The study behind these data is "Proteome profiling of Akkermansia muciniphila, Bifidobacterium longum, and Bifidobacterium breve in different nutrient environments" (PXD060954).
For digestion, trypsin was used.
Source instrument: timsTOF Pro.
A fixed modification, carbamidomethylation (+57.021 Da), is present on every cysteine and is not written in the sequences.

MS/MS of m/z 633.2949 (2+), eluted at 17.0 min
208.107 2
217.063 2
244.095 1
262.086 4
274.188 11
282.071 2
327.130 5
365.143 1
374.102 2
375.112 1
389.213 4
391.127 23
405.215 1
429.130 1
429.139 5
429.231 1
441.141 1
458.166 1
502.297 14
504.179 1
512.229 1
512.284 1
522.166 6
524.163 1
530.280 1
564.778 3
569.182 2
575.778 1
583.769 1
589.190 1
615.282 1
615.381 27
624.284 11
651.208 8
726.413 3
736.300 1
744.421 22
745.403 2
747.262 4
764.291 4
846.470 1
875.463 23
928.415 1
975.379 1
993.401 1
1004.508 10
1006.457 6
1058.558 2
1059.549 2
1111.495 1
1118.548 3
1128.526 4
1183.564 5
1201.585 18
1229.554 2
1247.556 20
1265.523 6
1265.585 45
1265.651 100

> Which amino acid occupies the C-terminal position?
Arginine (R)

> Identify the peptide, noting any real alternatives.
M(ox)NEMEIIDVR
Est. probability: 99%

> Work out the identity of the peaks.
y2: 274.188
y3: 389.213
y4: 502.297
y5: 615.381
y6: 744.421
y7: 875.463
y8: 1004.508
y9: 1118.548
b2: 262.086
b3: 391.127
b4: 522.166
b5: 651.208
b6: 764.291
y6-H2O: 726.413
y7-H2O++: 429.231
b3-CH4SO: 327.130
b3-NH3: 374.102
b4-CH4SO: 458.166
b6-NH3: 747.262
b8-NH3: 975.379
a6: 736.300
precursor-H2O++: 624.284
precursor: 1265.585

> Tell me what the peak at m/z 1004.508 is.
The identity of the m/z 1004.508 peak is y8: the last 8 residues (EMEIIDVR), charge 1+.